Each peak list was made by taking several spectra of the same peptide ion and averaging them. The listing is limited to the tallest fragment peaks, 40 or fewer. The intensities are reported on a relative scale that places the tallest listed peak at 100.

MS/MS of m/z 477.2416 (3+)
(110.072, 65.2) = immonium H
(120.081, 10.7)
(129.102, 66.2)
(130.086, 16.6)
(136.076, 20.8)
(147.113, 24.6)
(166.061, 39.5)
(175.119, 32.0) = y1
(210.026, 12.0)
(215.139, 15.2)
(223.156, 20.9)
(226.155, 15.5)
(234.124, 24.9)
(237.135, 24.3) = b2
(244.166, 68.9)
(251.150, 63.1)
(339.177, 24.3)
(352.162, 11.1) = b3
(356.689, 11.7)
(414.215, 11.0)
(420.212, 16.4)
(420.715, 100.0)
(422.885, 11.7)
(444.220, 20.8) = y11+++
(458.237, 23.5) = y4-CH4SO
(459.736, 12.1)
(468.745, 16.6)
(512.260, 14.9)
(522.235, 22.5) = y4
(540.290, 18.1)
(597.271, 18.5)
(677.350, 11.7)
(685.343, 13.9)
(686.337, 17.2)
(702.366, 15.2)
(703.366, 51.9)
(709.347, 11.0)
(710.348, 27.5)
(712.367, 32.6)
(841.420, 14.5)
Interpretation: VHDVKETVEAM(+15.99)R
Confidence: 0.90
Modifications: oxidation on M11 | Elemental formula: C59H100N18O21S | Share of listed intensity explained: 19% | Bonds covered: 5 of 11 | Residues the ladder does not order: V4-V8, E9-M11

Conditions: Sample source (organism): Escherichia coli. Note that fragmentation was by HCD.